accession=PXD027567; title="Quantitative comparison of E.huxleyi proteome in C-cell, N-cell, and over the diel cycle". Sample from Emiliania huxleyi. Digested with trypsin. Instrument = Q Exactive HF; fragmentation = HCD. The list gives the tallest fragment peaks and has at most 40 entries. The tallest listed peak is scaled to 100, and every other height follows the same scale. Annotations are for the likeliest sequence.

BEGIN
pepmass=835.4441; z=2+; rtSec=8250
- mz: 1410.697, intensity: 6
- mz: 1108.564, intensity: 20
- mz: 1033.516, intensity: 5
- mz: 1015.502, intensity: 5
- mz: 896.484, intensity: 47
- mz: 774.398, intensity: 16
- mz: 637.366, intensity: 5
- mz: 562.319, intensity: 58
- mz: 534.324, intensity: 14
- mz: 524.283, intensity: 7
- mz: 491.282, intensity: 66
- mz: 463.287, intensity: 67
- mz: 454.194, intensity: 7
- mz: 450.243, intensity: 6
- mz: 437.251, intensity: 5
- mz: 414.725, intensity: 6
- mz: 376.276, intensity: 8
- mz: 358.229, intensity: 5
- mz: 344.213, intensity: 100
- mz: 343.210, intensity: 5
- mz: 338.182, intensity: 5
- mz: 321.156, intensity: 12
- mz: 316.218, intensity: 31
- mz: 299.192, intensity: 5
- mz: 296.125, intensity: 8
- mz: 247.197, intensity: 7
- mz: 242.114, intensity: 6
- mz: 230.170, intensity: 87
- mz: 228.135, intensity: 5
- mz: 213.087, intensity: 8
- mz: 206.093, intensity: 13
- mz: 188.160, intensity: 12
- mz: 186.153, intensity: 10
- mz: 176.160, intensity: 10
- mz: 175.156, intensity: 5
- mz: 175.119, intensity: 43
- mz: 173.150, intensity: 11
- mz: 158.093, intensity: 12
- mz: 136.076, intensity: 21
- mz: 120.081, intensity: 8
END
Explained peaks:
175.119	y1
338.182	y2
437.251	y3
524.283	y4
637.366	y5
896.484	y8
1108.564	y10
344.213	b1
491.282	b2
562.319	b3
774.398	b5
1033.516	b8
158.093	y1-NH3
321.156	y2-NH3
1015.502	b8-H2O
316.218	a1
463.287	a2
534.324	a3
213.087	int. PD
120.081	immonium F
136.076	immonium Y
230.170	cleaved tag
Possible peptides:
  (tmt)-NFAPDTGTLSVYR (99%)
Modifications: a TMT 6/10/11-plex tag on the N-terminus
Precursor error: +3.7 ppm
Matched intensity: 83%
Backbone bonds with an ion: 9 of 12
Residues whose order the peaks leave open: P4-D5, T6-T8